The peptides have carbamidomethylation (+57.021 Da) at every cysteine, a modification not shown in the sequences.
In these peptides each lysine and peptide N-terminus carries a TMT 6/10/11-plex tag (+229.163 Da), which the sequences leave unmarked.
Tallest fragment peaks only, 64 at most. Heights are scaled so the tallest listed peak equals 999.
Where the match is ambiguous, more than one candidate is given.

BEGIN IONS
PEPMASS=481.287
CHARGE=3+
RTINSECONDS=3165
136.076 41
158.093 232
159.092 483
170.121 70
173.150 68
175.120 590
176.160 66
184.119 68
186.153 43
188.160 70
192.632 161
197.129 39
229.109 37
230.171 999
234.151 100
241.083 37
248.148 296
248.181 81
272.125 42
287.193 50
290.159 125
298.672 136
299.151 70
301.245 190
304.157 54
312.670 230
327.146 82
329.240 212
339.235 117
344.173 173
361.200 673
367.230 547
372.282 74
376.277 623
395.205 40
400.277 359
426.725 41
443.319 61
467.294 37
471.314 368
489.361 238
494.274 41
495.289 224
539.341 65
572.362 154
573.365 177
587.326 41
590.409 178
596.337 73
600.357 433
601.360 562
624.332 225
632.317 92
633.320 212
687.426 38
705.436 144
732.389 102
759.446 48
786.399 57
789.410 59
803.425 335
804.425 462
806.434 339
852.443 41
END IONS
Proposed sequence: HQELDTLK
Conf.: confident
Modifications: only the fixed ones
Chemical formula: C58[13C]8H110N14[15N]2O19
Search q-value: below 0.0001
From protein: Vacuolar protein sorting-associated protein 16 homolog (Vps16, Q920Q4)
Neutral mass: 1440.839 Da
Peak annotations: {"184.119": "b1(2+)", "230.171": "cleaved tag", "248.148": "b2(2+)", "287.193": "y3-NH3(2+)", "304.157": "b3-NH3(2+)", "312.670": "b3(2+)", "339.235": "a1", "367.230": "b1", "376.277": "y1", "426.725": "b5(2+)", "467.294": "a2", "489.361": "y2", "495.289": "b2", "590.409": "y3", "596.337": "a3", "624.332": "b3", "687.426": "y4-H2O", "705.436": "y4", "852.443": "b5"}

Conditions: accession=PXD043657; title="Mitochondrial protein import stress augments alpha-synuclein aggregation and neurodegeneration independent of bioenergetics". In terms of species, the sample is from Mus musculus. Conditions of this sample: material: spinal cord, Triton X-100 insoluble fraction; extract: 0.5% Triton X-100 insoluble fraction. Proteins were proteolysed with trypsin. Spectra from Orbitrap Fusion Lumos.